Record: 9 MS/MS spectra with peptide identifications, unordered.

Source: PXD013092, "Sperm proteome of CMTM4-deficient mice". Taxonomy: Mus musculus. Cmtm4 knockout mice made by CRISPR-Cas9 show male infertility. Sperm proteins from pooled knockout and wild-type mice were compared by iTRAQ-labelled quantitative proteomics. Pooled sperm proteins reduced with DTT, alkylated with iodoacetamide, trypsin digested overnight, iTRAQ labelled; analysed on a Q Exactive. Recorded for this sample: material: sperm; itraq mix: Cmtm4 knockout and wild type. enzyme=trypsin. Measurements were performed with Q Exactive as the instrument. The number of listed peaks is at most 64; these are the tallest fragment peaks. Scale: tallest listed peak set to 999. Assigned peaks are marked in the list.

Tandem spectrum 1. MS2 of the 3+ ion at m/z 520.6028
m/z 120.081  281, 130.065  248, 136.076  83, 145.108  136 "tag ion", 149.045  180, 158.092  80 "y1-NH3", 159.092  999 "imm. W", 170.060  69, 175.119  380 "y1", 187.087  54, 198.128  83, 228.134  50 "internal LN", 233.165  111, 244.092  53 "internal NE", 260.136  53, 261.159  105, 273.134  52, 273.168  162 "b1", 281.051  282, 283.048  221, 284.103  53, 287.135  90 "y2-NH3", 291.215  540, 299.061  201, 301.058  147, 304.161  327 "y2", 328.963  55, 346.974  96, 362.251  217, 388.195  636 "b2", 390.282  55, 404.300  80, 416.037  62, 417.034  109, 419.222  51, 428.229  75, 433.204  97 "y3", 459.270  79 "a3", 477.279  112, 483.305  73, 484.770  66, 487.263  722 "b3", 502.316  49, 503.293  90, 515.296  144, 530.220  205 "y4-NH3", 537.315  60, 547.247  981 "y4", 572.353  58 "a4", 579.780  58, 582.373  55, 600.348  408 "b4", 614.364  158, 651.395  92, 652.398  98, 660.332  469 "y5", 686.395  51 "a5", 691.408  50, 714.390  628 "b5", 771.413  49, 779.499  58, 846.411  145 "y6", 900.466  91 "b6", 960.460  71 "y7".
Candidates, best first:
1. [iTRAQ4plex]-QDVLNWLNEER | 99%
Mods: an iTRAQ 4-plex tag on the N-terminus | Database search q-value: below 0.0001 | Species: Mus musculus

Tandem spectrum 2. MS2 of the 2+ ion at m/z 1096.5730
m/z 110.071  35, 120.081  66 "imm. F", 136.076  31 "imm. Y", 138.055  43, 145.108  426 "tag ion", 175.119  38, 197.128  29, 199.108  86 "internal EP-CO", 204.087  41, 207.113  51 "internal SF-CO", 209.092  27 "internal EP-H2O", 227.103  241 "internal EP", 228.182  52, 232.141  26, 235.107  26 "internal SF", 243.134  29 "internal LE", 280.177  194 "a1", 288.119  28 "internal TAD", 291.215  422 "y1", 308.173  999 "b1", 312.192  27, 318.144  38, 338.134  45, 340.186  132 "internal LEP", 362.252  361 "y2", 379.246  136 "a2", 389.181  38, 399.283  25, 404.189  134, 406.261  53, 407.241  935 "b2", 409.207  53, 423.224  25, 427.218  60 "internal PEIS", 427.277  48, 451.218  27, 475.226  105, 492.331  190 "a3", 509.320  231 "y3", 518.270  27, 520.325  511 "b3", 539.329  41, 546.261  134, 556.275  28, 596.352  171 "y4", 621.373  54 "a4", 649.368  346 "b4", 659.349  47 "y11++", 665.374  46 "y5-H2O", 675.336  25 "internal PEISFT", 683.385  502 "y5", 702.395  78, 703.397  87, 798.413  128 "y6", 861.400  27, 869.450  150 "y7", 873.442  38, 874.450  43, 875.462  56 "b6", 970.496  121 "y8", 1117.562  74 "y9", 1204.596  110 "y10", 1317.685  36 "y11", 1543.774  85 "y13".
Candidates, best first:
1. [iTRAQ4plex]-YVLEPEISFTADSSFAK[iTRAQ4plex] | 99%
Mods: an iTRAQ 4-plex tag on the N-terminus and an iTRAQ 4-plex tag on K17 | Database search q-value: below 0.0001 | Species: Mus musculus

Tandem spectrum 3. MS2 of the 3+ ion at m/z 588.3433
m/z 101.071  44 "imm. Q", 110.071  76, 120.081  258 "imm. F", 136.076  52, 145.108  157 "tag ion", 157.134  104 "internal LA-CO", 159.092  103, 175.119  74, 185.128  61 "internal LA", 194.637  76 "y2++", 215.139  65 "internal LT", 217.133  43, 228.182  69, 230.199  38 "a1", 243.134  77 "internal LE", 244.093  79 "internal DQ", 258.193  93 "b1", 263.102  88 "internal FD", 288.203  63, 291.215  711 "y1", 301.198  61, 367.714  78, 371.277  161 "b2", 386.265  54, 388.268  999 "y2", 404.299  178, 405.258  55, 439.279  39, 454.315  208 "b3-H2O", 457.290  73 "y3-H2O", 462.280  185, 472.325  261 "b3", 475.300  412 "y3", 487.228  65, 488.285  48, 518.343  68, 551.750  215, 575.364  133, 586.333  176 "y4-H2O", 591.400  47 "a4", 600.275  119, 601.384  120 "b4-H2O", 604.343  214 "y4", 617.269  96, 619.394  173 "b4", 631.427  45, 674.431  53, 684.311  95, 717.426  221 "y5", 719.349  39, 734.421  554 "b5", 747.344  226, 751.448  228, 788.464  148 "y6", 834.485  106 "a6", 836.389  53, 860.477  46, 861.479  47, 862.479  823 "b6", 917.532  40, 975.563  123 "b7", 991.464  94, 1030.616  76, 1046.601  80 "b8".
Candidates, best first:
1. [iTRAQ4plex]-ILTFDQLALESPK[iTRAQ4plex] | 99%
Mods: an iTRAQ 4-plex tag on the N-terminus and an iTRAQ 4-plex tag on K13 | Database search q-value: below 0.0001 | Species: Mus musculus

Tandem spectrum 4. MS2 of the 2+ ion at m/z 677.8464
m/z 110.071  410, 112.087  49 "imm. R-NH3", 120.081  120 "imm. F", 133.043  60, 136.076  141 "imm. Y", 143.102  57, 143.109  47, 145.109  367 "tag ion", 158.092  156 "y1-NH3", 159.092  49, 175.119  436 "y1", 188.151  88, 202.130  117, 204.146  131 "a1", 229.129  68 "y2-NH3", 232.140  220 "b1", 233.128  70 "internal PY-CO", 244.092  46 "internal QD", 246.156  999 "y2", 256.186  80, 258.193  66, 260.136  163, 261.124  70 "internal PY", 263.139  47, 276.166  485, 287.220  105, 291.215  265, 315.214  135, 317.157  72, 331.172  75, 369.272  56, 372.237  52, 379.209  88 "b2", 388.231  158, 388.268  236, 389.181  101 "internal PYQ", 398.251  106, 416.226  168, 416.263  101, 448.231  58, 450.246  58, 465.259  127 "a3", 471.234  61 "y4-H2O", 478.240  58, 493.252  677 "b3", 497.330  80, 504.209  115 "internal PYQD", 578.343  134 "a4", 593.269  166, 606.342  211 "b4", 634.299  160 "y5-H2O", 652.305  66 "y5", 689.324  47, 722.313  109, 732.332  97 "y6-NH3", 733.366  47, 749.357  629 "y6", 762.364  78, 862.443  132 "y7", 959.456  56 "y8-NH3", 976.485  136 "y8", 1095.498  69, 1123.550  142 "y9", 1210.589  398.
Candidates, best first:
1. [iTRAQ4plex]-SFNLPYQDAR | 99%
Mods: an iTRAQ 4-plex tag on the N-terminus | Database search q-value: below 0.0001 | Species: Mus musculus

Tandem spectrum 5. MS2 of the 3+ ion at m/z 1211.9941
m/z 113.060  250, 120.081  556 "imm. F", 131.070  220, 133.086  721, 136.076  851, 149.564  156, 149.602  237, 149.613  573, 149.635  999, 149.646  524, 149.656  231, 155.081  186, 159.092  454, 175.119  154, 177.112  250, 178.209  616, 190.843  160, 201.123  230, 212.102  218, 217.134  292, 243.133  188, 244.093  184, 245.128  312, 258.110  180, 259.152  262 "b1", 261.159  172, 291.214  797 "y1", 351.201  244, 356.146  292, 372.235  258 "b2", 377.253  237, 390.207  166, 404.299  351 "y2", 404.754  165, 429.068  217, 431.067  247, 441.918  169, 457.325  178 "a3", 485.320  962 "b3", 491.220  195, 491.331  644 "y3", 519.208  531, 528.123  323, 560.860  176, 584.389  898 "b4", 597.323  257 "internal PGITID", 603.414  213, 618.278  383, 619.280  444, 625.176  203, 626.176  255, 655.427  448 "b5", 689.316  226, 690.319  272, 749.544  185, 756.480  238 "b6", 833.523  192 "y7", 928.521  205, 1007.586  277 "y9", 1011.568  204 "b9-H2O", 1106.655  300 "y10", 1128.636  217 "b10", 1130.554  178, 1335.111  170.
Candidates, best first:
1. [iTRAQ4plex]-NILVATGSEVTPFPGITIDEDTIVSSTGALSLK[iTRAQ4plex] | 90%
Mods: an iTRAQ 4-plex tag on the N-terminus and an iTRAQ 4-plex tag on K33 | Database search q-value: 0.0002 | Species: Mus musculus

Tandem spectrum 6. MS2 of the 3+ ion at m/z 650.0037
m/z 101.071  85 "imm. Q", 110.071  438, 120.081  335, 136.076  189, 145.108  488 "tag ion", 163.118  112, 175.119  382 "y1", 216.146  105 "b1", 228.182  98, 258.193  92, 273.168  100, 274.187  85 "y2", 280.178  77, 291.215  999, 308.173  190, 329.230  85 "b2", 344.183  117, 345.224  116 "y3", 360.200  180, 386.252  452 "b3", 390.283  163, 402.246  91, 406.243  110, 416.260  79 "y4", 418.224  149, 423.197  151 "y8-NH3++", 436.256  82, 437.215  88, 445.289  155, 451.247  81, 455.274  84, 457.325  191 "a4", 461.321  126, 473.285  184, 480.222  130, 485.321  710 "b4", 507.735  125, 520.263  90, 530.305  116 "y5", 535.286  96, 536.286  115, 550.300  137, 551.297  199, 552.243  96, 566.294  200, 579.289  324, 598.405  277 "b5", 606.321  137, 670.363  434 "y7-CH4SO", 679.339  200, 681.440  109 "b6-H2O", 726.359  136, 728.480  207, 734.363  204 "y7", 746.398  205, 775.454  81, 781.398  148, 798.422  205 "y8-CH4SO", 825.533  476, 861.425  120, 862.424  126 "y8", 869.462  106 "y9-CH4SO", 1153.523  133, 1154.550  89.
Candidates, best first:
1. [iTRAQ4plex]-AIGVLTSGGDAQGM[Oxidation]NAAVR | 99%
Mods: an iTRAQ 4-plex tag on the N-terminus and oxidation on M14 | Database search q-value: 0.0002

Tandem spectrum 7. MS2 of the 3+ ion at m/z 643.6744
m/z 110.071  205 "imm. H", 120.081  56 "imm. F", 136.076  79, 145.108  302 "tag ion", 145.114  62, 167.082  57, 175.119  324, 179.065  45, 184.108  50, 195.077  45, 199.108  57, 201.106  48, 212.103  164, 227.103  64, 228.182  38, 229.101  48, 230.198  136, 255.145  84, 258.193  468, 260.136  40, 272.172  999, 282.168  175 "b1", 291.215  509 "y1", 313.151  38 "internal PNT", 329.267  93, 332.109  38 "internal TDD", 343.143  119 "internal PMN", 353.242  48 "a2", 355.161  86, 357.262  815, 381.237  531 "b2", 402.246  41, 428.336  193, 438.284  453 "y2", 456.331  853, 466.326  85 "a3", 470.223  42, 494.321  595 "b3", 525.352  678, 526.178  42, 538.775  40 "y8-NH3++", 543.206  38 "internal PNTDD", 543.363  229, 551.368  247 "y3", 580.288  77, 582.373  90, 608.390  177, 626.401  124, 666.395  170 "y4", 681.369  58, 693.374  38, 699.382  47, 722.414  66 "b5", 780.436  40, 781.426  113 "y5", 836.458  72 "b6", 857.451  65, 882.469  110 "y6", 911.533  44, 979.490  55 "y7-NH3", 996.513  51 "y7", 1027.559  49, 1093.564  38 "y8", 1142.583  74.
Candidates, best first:
1. [iTRAQ4plex]-HVIPMNPNTDDLFK[iTRAQ4plex] | 99%
Mods: an iTRAQ 4-plex tag on the N-terminus and an iTRAQ 4-plex tag on K14 | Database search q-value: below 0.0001 | Species: Mus musculus

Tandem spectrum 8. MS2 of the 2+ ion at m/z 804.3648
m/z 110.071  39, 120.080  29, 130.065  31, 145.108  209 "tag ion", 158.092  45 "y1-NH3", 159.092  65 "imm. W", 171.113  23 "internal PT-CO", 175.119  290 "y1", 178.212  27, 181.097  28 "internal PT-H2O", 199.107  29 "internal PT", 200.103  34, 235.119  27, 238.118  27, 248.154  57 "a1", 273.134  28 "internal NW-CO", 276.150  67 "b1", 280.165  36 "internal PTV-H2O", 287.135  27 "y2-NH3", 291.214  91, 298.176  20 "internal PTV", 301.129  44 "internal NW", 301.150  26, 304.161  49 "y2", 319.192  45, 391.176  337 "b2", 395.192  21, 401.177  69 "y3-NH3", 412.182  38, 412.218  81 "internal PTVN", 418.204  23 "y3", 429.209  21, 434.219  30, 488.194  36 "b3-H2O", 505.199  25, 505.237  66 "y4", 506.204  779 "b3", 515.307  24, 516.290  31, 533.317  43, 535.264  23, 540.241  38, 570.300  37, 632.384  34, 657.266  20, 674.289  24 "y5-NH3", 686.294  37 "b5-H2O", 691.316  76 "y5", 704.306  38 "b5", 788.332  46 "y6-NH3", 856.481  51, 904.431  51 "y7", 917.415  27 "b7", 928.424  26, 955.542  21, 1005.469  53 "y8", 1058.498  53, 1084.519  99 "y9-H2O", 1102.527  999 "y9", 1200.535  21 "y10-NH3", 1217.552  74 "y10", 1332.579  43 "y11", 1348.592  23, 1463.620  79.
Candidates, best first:
1. [iTRAQ4plex]-MDDPTVNWSNER | 99%
Mods: an iTRAQ 4-plex tag on the N-terminus | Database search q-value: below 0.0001 | Species: Mus musculus

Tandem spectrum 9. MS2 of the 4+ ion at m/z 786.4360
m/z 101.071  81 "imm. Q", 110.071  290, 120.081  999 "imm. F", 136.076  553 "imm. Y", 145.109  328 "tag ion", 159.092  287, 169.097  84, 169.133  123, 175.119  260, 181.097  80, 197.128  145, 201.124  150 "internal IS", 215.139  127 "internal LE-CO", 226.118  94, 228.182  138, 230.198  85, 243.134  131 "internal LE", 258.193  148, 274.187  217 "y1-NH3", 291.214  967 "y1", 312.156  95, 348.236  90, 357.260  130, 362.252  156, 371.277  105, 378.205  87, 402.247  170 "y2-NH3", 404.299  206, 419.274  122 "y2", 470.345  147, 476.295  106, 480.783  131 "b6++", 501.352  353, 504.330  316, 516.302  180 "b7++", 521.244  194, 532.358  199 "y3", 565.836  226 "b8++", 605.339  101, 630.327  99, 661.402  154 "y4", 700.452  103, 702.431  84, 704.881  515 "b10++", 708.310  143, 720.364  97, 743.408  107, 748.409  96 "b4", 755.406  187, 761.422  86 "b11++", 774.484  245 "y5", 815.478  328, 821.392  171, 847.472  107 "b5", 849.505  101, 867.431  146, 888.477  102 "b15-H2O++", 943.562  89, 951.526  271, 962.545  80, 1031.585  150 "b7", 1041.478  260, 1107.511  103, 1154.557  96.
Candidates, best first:
1. [iTRAQ4plex]-SEDK[iTRAQ4plex]VIAVYDLGGGTFDISILEIQK[iTRAQ4plex] | 99%
Mods: an iTRAQ 4-plex tag on the N-terminus, an iTRAQ 4-plex tag on K4 and an iTRAQ 4-plex tag on K25 | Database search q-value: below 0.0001 | Species: Mus musculus